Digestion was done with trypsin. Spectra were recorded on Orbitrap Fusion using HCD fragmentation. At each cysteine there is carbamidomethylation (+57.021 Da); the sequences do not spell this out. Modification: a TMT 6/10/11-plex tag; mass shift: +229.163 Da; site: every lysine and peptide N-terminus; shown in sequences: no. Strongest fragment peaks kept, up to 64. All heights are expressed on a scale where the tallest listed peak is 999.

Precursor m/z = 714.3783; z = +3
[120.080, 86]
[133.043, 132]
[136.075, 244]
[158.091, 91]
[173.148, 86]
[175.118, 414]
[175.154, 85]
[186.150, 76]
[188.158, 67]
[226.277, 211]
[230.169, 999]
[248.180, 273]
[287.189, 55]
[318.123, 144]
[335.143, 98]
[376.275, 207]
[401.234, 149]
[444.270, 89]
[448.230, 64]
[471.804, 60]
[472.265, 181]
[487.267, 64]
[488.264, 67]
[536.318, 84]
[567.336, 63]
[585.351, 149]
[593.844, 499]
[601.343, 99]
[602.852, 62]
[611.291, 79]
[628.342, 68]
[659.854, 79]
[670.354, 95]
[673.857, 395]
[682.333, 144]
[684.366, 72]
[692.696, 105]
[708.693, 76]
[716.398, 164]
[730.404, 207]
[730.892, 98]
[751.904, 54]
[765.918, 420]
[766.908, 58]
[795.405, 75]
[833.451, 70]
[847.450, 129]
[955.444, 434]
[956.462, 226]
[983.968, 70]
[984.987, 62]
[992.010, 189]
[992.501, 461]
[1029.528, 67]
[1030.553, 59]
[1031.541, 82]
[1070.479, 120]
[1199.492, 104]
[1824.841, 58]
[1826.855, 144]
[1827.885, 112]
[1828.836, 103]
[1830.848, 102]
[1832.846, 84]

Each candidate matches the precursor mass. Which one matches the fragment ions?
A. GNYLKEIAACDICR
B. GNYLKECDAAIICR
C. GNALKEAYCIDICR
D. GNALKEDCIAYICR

Final answer: D, GNALKEDCIAYICR. The number of matched b and y ions is 6 for A, 6 for B, 10 for C and 18 for D.

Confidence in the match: high, 99%
Peaks accounted for: 175.118 (y1), 335.143 (y2), 448.230 (y3), 611.291 (y4), 682.333 (y5), 795.405 (y6), 955.444 (y7), 1070.479 (y8), 287.189 (b1), 401.234 (b2), 472.265 (b3), 585.351 (b4), 471.804 (b5^2+), 593.844 (b7^2+), 673.857 (b8^2+), 730.404 (b9^2+), 765.918 (b10^2+), 847.450 (b11^2+), 158.091 (y1-NH3), 318.123 (y2-NH3), 567.336 (b4-H2O), 444.270 (a3), 708.693 (parent-NH3^3+), 133.043 (C(cam) immonium), 136.075 (Y immonium), 230.169 (cleaved tag)